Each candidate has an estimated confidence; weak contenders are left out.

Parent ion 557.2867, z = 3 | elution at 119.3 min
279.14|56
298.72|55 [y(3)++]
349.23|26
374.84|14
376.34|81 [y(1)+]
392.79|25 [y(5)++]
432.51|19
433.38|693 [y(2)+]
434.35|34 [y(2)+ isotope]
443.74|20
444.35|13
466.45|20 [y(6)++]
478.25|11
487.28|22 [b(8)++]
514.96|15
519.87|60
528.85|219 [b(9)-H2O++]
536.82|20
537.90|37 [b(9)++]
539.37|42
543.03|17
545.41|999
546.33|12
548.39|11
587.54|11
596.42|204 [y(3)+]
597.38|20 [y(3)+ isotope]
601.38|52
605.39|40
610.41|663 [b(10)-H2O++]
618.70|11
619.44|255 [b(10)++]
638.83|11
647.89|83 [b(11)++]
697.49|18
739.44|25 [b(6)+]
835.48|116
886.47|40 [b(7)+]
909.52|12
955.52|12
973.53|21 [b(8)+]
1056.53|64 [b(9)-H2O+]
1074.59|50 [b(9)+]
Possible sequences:
- DHIMEIFSTYGK[TMT6plex]: very high
Mods: a TMT 6/10/11-plex tag on K12
Chemical formula: C73[13C]4H117N16[15N]O22S
Theoretical neutral mass: 1668.8384 Da
Precursor mass error: -0.1 ppm
Intensity explained: 62%
Bond coverage: 6 of 11
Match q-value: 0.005
Source protein: RNA-binding protein with serine-rich domain 1 (RNPS1, Q15287)
Protein positions: 175-186
Order not fixed by the main ion series: D1-I6

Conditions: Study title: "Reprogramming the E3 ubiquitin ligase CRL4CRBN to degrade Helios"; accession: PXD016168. The sample originates from Homo sapiens. Sample details: run type: fraction series; strain: Jurkat; material: cells; health: T-cell acute lymphoblastic leukemia cell line; time: 4 hours; tmt channels: vehicle (DMSO) x3, ALV1 1 µM, ALV2 1 µM; fraction: 17. Digestion: trypsin. Run on Orbitrap Fusion Lumos, fragmented with CID. Expect fragment mass errors of up to 0.5 m/z.